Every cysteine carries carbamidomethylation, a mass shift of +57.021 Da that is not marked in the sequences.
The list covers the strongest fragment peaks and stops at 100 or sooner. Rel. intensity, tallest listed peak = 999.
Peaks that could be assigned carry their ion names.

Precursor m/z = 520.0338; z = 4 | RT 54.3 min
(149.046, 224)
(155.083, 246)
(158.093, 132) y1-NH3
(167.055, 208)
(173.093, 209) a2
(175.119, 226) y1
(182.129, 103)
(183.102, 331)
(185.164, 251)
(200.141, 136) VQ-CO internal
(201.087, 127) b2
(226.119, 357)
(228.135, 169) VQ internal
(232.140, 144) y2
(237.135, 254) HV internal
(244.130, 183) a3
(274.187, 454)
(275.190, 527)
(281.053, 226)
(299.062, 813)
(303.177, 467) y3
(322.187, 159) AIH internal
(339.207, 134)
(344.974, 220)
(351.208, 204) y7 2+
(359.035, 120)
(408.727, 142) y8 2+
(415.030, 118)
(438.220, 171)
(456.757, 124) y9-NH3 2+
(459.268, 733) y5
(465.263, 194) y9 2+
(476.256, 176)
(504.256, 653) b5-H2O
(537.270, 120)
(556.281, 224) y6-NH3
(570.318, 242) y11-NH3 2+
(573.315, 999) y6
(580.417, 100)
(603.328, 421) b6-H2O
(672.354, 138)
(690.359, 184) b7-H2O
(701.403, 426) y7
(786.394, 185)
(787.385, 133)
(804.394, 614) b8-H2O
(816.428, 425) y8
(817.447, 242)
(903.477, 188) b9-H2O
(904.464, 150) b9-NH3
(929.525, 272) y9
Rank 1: EAAIHVSNVQVLDKNGVAGR
Certainty: 0.90
Modifications: none | Molecular formula: C88H149N29O29 | Calculated mass: 2076.1076 Da | Precursor error: -0.7 ppm | Bond coverage: 9 of 19 | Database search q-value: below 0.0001 | Source protein: Large ribosomal subunit protein uL24 (rplX, P60629) | Residues: 60-79 | Species: Streptococcus pneumoniae | Measured neutral mass: 2076.106 Da | Order not fixed by the main ion series: E1-A2, A3-V11, G16-V17

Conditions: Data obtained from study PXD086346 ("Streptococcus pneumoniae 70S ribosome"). Origin (species): Streptococcus pneumoniae TIGR4. Sample details: strain: TIGR4; material: purified 70S ribosome; extract: in-gel trypsin digest, three gel slices. For digestion, trypsin was used. Acquired on Q Exactive HF.